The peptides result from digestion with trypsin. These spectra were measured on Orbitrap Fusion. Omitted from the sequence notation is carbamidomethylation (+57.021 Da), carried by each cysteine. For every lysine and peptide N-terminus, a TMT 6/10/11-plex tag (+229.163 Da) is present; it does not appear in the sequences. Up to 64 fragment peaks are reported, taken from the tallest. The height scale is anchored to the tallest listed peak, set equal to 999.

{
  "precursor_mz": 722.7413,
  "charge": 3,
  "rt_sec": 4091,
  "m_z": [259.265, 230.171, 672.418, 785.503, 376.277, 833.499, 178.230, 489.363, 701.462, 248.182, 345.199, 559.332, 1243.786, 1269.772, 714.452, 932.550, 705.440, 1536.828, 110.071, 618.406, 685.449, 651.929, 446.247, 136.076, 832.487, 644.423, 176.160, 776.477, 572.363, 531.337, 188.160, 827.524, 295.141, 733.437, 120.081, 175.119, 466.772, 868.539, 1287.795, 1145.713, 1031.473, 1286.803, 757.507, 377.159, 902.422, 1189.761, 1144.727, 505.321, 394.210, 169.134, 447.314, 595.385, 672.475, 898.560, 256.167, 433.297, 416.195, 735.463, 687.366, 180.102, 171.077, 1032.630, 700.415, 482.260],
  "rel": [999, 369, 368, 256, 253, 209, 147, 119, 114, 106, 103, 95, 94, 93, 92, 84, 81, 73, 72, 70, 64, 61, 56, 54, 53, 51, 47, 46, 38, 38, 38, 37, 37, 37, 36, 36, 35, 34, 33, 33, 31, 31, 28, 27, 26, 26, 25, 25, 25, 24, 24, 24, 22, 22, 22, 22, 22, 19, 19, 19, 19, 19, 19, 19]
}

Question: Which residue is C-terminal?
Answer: Lysine [K].

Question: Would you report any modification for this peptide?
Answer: Yes, the peptide has deamidation on N1 and oxidation on M6.

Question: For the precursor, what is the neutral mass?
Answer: With 1.00728 as the proton mass, (m/z − 1.00728) × 3 = 2165.202 Da.

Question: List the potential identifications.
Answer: N[Deamidated]TILIM[Oxidation]TSNVGASELK
Conf.: confident, 99%

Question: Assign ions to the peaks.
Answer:
* 230.171 = tag ion
* 345.199 = b1
* 376.277 = y1
* 446.247 = b2
* 489.363 = y2
* 531.337 = a3
* 559.332 = b3
* 618.406 = y3
* 644.423 = a4
* 672.418 = b4
* 705.440 = y4
* 757.507 = a5
* 776.477 = y5
* 785.503 = b5
* 833.499 = y6
* 868.539 = b6-CH4SO

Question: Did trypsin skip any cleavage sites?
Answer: It has none.